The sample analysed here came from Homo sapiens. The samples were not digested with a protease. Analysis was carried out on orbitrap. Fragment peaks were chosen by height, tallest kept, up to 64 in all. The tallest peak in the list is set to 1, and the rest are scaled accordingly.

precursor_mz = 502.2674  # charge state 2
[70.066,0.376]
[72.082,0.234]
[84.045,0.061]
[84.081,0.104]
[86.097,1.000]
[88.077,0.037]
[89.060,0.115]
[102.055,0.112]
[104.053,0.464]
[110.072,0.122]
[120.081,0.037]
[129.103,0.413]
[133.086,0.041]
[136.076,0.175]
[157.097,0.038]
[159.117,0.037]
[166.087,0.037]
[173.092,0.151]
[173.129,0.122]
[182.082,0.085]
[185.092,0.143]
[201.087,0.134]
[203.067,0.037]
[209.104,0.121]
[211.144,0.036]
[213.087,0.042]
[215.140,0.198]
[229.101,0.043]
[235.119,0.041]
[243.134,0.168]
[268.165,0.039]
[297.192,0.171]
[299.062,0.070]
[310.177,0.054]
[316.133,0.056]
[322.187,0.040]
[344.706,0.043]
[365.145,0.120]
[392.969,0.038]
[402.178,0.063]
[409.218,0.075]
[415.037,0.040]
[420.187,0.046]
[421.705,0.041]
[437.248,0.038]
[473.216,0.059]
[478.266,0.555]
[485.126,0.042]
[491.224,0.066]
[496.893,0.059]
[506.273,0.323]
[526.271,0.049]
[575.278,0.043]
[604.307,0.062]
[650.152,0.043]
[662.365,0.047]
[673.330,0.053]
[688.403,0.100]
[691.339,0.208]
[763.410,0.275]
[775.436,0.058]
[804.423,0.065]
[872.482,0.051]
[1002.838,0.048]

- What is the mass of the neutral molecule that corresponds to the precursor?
  The m/z less the proton mass (1.00728), all multiplied by 2, is 1002.520 Da.

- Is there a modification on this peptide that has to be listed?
  Negative.

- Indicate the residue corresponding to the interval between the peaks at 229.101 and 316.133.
  The residue mass of serine (S) is 87.032, which matches the gap of 87.032.

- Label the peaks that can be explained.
  182.082 y1
310.177 y2
478.266 y4
688.403 y6
344.706 y6 2+
775.436 y7
872.482 y8
229.101 b2
316.133 b3
526.271 b5
297.192 int. PAK
70.066 imm P
84.081 imm K-NH3
86.097 imm L/I
104.053 imm M
136.076 imm Y

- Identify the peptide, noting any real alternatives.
  MPSPIPAKY (prob. 99%)

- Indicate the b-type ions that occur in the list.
  b2, b3 and b5.

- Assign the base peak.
  The annotation at m/z 86.097 is imm L/I, which stands for the immonium ion of leucine or isoleucine.